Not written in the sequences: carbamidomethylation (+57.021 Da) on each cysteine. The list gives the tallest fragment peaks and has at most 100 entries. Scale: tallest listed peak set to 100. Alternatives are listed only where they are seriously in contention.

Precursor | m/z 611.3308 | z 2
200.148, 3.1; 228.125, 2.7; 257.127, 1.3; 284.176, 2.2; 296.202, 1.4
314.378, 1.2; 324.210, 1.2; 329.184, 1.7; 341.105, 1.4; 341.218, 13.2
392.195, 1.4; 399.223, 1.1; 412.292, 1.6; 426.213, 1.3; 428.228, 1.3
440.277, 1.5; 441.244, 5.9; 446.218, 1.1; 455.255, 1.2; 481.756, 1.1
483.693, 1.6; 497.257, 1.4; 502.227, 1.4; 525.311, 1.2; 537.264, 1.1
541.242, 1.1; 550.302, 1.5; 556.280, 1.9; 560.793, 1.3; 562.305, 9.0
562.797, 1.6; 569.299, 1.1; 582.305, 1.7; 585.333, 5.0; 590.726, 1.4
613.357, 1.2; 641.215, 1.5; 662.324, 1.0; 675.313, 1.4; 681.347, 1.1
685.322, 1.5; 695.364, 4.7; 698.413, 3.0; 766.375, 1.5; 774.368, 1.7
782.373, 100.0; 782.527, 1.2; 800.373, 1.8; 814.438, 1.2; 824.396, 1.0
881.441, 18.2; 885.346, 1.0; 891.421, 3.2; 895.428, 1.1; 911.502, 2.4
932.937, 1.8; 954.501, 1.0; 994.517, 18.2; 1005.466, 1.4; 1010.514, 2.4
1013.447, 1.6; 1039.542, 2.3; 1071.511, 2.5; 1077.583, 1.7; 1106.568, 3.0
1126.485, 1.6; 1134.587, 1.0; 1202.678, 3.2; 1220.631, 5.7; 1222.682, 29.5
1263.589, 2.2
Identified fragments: 685.322 [y5], 782.373 [y6], 881.441 [y7], 994.517 [y8], 341.218 [b3]
Matches:
* NILVPMQHNR - secure, 99%
Theoretical neutral mass: 1220.6448 Da
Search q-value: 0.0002
Source protein: DNA polymerase-3 subunit epsilon (SAMN05444388_104127, A0A1M5MCA9)
Order not fixed by the main ion series: N1-I2, M6-R10

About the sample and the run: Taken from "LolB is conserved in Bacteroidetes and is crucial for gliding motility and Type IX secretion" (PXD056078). This one is from Flavobacterium johnsoniae. Proteins were digested with trypsin. The instrument was timsTOF Pro.